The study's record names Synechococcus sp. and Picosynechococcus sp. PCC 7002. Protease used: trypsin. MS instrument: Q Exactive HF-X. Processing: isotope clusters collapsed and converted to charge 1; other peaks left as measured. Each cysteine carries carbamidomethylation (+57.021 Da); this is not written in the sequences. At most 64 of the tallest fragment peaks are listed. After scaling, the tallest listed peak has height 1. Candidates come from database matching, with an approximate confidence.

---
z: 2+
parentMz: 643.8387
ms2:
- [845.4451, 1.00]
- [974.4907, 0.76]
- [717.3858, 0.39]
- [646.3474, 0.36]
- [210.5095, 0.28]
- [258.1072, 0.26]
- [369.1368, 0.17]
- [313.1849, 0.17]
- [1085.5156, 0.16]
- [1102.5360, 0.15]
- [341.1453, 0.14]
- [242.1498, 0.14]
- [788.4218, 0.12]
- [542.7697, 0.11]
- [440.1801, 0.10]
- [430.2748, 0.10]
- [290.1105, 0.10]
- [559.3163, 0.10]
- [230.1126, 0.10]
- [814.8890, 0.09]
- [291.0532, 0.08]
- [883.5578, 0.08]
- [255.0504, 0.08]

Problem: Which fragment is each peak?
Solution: 230.11 AAS internal; 242.15 LQ internal; 258.11 QE internal; 313.18 b(3); 430.27 y(4); 542.77 y(11)-H2O 2+; 559.32 y(5); 646.35 y(6); 717.39 y(7); 788.42 y(8); 845.45 y(9); 974.49 y(10); 1085.52 y(11)-NH3; 1102.54 y(11)

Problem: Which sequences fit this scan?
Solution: ALQEGAASELAAR
P(correct): 0.99